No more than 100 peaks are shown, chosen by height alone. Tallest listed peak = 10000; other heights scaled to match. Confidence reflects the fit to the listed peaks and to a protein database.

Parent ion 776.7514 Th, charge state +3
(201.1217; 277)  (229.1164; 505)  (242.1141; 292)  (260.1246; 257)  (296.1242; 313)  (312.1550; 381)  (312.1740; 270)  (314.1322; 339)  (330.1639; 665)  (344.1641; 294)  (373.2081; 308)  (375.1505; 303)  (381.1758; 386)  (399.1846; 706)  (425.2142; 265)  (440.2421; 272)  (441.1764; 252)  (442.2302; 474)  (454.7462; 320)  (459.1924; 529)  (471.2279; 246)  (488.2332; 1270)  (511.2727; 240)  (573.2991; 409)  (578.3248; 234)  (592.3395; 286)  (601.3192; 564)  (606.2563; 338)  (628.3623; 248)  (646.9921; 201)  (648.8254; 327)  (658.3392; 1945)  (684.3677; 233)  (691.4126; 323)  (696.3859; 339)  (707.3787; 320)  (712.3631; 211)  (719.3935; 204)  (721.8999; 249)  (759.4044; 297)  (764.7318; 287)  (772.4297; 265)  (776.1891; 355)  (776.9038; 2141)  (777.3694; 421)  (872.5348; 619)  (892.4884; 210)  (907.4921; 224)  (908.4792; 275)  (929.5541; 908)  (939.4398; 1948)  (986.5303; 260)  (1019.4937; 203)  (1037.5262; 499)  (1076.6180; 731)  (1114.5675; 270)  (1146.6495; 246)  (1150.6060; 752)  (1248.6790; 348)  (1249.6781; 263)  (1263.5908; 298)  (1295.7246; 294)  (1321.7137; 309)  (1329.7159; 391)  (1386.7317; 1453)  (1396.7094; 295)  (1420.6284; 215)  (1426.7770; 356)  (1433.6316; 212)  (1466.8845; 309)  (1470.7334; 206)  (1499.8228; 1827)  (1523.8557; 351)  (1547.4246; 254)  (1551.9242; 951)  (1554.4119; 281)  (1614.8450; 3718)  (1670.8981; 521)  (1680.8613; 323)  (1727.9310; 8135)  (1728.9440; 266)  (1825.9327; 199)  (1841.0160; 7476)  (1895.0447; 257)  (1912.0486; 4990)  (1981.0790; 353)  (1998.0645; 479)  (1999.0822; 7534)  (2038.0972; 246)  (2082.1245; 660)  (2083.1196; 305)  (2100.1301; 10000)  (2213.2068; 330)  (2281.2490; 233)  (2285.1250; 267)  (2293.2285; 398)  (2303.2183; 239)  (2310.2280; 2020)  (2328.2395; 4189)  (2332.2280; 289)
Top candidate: DLTSAILDLHVLEHLFAQHR - 99%
PTMs: none | Chemical formula: C105H166N30O30 | Mass error: -2.7 ppm | Intensity explained: 70% | Bonds covered: 15 of 19 | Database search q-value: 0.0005 | Measured neutral mass: 2327.232 Da | Stretches of unproven order: H10-V11, H14-L15, A17-Q18, H19-R20
Marked peaks: 312.1740 = y2, 511.2727 = y4, 658.3392 = y5, 908.4792 = y7, 454.7462 = y7^2+, 1037.5262 = y8, 1150.6060 = y9, 1386.7317 = y11, 1499.8228 = y12, 1614.8450 = y13, 1727.9310 = y14, 1841.0160 = y15, 1912.0486 = y16, 1999.0822 = y17, 2100.1301 = y18, 2213.2068 = y19, 229.1164 = b2, 330.1639 = b3, 488.2332 = b5, 601.3192 = b6, 1670.8981 = b15, 1895.0447 = y16-NH3, 1981.0790 = y17-H2O, 2082.1245 = y18-H2O, 312.1550 = b3-H2O, 399.1846 = b4-H2O, 696.3859 = b7-H2O, 201.1217 = a2, 2328.2395 = precursor, 242.1141 = internal-TSA-H2O, 260.1246 = internal-TSA, 373.2081 = internal-LTSA, 1728.9440 = y14 isotope, 2083.1196 = y18-H2O isotope

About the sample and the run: organism=Mus musculus. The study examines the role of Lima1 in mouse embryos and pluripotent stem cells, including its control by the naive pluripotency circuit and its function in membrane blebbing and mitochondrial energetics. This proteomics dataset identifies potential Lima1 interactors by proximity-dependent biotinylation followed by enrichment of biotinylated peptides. Sample details: treatment: proximity-dependent biotinylation of Lima1 interactors; extract: anti-biotin antibody enrichment of biotinylated peptides. Protein digestion was performed with trypsin. Instrument used: timsTOF Pro. Processing: isotope clusters collapsed and converted to charge 1; other peaks left as measured.